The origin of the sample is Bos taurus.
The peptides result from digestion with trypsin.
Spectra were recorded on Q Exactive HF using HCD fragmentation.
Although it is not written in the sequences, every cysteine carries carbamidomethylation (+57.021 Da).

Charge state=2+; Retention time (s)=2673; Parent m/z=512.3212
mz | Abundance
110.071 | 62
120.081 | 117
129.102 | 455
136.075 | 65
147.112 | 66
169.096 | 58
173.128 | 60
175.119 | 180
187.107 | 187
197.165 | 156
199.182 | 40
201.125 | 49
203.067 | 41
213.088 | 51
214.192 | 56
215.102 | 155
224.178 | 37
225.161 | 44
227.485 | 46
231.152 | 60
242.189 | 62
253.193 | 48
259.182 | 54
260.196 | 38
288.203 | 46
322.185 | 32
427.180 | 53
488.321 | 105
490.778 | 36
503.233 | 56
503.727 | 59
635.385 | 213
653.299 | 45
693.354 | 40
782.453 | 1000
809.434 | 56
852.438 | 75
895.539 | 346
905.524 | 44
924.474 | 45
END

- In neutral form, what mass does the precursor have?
  1022.628 Da; that is (m/z − 1.00728) times 2.

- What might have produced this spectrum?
  KIFFSLLR
Estimated probability: 99%
Also possible: none in contention

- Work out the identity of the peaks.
  - immonium F, 120.081
- internal-SL-CO, 173.128
- y1, 175.119
- internal-SL, 201.125
- a2, 214.192
- b2-H2O, 224.178
- b2-NH3, 225.161
- b2, 242.189
- y2, 288.203
- y4, 488.321
- y5, 635.385
- y6, 782.453
- y7, 895.539

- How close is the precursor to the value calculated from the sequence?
  Error in ppm: +0.2 (calculated m/z 512.3211).

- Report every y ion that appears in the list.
  y1, y2, y4, y5, y6 and y7.